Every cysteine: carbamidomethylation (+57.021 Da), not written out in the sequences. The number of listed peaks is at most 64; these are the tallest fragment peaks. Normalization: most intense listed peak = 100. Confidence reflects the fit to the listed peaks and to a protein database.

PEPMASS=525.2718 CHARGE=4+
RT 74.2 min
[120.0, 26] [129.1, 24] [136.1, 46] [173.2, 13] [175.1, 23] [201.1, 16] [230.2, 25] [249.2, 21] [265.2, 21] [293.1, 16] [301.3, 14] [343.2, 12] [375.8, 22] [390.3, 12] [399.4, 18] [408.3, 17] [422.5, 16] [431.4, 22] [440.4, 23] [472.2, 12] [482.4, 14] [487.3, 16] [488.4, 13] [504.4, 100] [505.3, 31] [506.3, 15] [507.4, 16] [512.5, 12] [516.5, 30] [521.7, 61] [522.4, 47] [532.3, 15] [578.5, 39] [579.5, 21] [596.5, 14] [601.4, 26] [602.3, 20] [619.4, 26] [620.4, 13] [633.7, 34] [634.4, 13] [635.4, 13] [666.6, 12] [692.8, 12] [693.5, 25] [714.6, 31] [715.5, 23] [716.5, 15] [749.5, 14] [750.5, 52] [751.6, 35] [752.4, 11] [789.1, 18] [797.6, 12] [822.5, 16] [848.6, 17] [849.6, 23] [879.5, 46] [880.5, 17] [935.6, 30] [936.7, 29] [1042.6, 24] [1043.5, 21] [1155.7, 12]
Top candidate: KLDFPLTQLYEMDNSKR
Conf.: very high, 99%
Formula: C93H148N24O29S | Calculated mass: 2097.0565 Da | Source protein: CAAX prenyl protease (TGME49_221170, A0A125YGE3) | Residues whose order the peaks leave open: K1-P5, D13-N14, S15-K16
Interpreted peaks:
[120.0, 26] [immonium F] [129.1, 24] [?] [136.1, 46] [immonium Y] [173.2, 13] [?] [175.1, 23] [y1] [201.1, 16] [?] [230.2, 25] [?] [249.2, 21] [?] [265.2, 21] [?] [293.1, 16] [?] [301.3, 14] [b5^2] [343.2, 12] [?] [375.8, 22] [y6^2] [390.3, 12] [y3] [399.4, 18] [?] [408.3, 17] [b7^2] [422.5, 16] [?] [431.4, 22] [?] [440.4, 23] [y7^2] [472.2, 12] [b8^2] [482.4, 14] [?] [487.3, 16] [b4-17 or y4-17] [488.4, 13] [?] [504.4, 100] [y4 or b4] [505.3, 31] [?] [506.3, 15] [?] [507.4, 16] [?] [512.5, 12] [?] [516.5, 30] [?] [521.7, 61] [y8^2] [522.4, 47] [?] [532.3, 15] [?] [578.5, 39] [y9^2] [579.5, 21] [?] [596.5, 14] [?] [601.4, 26] [?] [602.3, 20] [?] [619.4, 26] [y5] [620.4, 13] [y5+i] [633.7, 34] [?] [634.4, 13] [?] [635.4, 13] [?] [666.6, 12] [?] [692.8, 12] [y11^2] [693.5, 25] [?] [714.6, 31] [b6] [715.5, 23] [?] [716.5, 15] [?] [749.5, 14] [y12^2] [750.5, 52] [y6] [751.6, 35] [?] [752.4, 11] [?] [789.1, 18] [b13-18^2 or y13-18^2] [797.6, 12] [?] [822.5, 16] [?] [848.6, 17] [?] [849.6, 23] [?] [879.5, 46] [y7] [880.5, 17] [y7+i] [935.6, 30] [?] [936.7, 29] [?] [1042.6, 24] [y8] [1043.5, 21] [?] [1155.7, 12] [y9]

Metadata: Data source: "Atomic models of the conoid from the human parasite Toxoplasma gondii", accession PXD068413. Material from Toxoplasma gondii was analysed. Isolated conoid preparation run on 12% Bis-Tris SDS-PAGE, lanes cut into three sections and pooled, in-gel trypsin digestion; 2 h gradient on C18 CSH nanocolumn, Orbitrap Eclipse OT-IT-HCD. The sample was digested using trypsin. Mass spectrometer used: Orbitrap Eclipse. Expect fragment mass errors of up to 0.5 m/z.